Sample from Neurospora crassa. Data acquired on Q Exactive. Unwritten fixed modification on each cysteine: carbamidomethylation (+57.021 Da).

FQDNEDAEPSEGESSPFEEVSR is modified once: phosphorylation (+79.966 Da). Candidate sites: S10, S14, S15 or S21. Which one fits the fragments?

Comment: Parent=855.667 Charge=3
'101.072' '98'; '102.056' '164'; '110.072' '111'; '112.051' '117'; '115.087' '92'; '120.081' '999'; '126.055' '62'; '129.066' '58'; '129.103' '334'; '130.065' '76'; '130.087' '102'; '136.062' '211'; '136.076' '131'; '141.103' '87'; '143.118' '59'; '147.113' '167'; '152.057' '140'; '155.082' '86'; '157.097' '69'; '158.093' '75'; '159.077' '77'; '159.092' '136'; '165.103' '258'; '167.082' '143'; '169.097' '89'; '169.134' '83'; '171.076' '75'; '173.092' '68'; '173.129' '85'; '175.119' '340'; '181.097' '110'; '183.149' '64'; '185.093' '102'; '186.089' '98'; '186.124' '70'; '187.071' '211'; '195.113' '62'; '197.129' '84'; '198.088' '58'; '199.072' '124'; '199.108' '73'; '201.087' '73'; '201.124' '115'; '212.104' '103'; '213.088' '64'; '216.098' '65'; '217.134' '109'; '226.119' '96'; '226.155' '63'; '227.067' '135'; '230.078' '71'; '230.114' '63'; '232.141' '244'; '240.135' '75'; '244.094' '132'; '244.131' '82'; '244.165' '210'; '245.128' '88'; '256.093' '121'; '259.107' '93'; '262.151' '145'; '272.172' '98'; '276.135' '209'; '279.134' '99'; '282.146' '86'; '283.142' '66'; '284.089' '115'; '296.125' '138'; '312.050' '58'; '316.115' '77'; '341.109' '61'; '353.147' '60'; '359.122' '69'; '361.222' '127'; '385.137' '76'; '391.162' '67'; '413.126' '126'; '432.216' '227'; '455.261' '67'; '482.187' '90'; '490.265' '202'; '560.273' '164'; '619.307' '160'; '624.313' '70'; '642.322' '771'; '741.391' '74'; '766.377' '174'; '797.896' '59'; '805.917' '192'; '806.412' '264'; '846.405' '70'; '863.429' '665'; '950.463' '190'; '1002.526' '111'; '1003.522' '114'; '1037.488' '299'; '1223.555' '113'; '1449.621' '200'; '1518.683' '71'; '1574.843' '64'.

y9 at 1037.488 and y11 at 1223.555 can be matched with the modification on S10, but not with it on S14. On the basis of y8 at 950.463, y9 at 1037.488 and y11 at 1223.555, the site that fits is S10, not S15. What is seen for y7 2+ at 432.216, y7 at 863.429 and y9 at 1037.488 fits S10 and does not fit S21. The modification sits at S10, so the peptide is FQDNEDAEPS[Phospho]EGESSPFEEVSR.

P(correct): 99%
Identified fragments: 175.119 is y1 +R; 262.151 is y2 +S; 361.222 is y3 +V; 490.265 is y4 +E; 619.307 is y5 +E; 766.377 is y6 +F; 863.429 is y7 +P; 432.216 is y7 2+; 950.463 is y8 +S; 1037.488 is y9 +S; 1223.555 is y11 +GE; 276.135 is b2 +FQ; 391.162 is b3 +D; 158.093 is y1-NH3; 245.128 is y2-NH3; 846.405 is y7-NH3; 1518.683 is y14-H3PO4; 259.107 is b2-NH3; 316.115 is int(EDA); 341.109 is int(DNE-H2O); 359.122 is int(DNE); 101.072 is Q immonium; 102.056 is E immonium; 120.081 is F immonium